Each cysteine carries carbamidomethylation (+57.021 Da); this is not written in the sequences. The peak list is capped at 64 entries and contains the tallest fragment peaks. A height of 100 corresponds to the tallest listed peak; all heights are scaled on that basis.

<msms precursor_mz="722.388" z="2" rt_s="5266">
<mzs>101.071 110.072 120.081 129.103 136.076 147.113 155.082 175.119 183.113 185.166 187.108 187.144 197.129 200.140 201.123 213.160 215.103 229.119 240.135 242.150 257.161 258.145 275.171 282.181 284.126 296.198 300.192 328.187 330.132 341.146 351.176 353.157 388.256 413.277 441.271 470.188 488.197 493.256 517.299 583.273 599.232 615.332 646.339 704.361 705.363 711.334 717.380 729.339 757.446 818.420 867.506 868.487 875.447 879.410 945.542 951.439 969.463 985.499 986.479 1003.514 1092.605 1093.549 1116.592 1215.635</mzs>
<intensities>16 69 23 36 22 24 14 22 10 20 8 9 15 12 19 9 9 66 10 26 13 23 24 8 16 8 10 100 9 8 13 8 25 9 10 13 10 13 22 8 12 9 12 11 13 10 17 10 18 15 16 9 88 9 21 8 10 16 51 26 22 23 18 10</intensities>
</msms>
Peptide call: LDVLQGTAEEIQK
Reliability: almost certain, 99%
Calculated monoisotopic mass: 1442.7617 Da
Matched intensity: 59%
Backbone bonds with an ion: 11 of 12
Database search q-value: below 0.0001
From protein: 2,4-dienoyl-CoA reductase, mitochondrial (DPMN_170479, A0A9D4DZC3)
Location: 43-55
Neutral mass: 1442.761 Da
Residues whose order the peaks leave open: L1-D2
Fragment annotation: 101.07 Imm-Q, 129.10 y1-H2O, 147.11 y1, 185.17 int VL-CO, 187.11 int DV-CO, 201.12 a2, 213.16 int VL, 215.10 int DV, 229.12 b2, 242.15 int LQ, 257.16 y2-H2O, 258.15 y2-NH3, 275.17 y2, 300.19 a3, 328.19 b3, 330.13 int AEE, 388.26 y3, 413.28 a4, 441.27 b4, 493.26 y9-H2O 2+, 517.30 y4, 646.34 y5, 717.38 y6, 818.42 y7, 875.45 y8, 985.50 y9-H2O, 986.48 y9-NH3, 1003.51 y9, 1116.59 y10

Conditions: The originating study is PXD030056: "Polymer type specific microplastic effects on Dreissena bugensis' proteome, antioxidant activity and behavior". Taxon: Dreissena rostriformis bugensis. Sample conditions: material: digestive gland. Enzyme used for proteolysis: trypsin. Spectra were acquired on Q Exactive HF-X.